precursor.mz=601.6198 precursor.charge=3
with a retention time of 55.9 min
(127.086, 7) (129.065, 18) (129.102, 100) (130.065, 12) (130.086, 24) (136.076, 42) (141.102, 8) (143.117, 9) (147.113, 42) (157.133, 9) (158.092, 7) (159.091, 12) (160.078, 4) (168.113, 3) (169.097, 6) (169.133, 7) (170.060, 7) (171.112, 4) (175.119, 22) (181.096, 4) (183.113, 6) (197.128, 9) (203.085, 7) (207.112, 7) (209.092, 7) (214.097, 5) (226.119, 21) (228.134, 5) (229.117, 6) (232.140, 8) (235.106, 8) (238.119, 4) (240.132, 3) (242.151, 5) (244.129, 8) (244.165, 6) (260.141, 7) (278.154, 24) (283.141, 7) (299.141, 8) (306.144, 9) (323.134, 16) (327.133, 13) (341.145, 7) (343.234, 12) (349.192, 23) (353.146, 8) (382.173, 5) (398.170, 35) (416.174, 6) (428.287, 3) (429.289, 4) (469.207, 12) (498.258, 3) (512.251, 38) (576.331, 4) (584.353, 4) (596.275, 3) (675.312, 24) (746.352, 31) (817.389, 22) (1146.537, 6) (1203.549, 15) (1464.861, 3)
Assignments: y(1)-H2O 129.102; y(1) 147.113; immonium Y 136.076; y(4) 512.251; internal AYY 398.170; y(6) 746.352; y(5) 675.312; y(1)-NH3 130.086; y(2) 278.154; y(3) 349.192; y(7) 817.389; b(2) 129.065; y(11) 1203.549; internal AAYY 469.207; internal AAY 306.144; y(2)-H2O 260.141; internal DDKG 416.174; y(10) 1146.537; b(3) 242.151
Putative IDs:
  GAIDDKGPTMAAYYAMK: confident
Modifications: none | Molecular formula: C79H123N19O25S2 | Precursor error: -0.2 ppm | Explained intensity: 59% | Backbone bonds with an ion: 11 of 16 | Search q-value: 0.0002 | Protein match: Dipeptidase family protein (BG04_1831, A0A0B6A6T8) | Location: 115-131 | Species: Priestia megaterium | Observed mass: 1801.838 Da

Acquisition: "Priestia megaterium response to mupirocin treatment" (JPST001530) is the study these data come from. Sample source (organism): Priestia megaterium NBRC 15308 = ATCC 14581. The study examines the expression of two isoleucyl-tRNA synthetase genes (ileS1, constitutive; ileS2, stress-induced and conferring mupirocin resistance) in Priestia megaterium. Cells were grown under control conditions and with mupirocin, and their proteomes were analysed. Proteins were proteolysed with trypsin. Acquisition was done on Q Exactive.